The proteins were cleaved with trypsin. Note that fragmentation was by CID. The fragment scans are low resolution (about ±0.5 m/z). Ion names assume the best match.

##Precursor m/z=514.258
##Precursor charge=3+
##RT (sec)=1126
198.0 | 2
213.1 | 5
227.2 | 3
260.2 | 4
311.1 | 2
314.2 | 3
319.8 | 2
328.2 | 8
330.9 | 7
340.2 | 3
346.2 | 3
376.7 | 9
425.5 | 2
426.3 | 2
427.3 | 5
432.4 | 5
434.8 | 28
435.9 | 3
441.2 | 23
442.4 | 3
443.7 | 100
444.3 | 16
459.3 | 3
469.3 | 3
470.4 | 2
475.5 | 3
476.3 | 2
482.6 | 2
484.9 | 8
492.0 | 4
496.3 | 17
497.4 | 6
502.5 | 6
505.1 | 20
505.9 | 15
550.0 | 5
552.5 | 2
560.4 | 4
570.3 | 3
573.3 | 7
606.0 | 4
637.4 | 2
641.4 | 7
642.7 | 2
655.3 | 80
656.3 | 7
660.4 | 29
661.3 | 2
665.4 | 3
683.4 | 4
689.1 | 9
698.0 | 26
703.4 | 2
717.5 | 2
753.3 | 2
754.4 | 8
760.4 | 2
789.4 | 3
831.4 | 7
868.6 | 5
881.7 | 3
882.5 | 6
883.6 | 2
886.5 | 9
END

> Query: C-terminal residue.
Lysine (K).

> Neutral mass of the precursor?
First m/z − 1.00728, then × 3: 1539.752 Da.

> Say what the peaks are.
260.2 → y2+
328.2 → b6++
376.7 → b7++
434.8 → y8-H2O++
441.2 → b8++
443.7 → y8++
459.3 → y4+
484.9 → b9++
573.3 → y5+
641.4 → b12++
655.3 → b6+
656.3 → b6+ isotope
660.4 → y6+
661.3 → y6+ isotope
689.1 → b13-H2O++
698.0 → b13++ or y13-H2O++
789.4 → y7+
886.5 → y8+

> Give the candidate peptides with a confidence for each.
KQGEPDPESNQALK - 0.99

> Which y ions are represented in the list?
y2, y4, y5, y6, y7 and y8.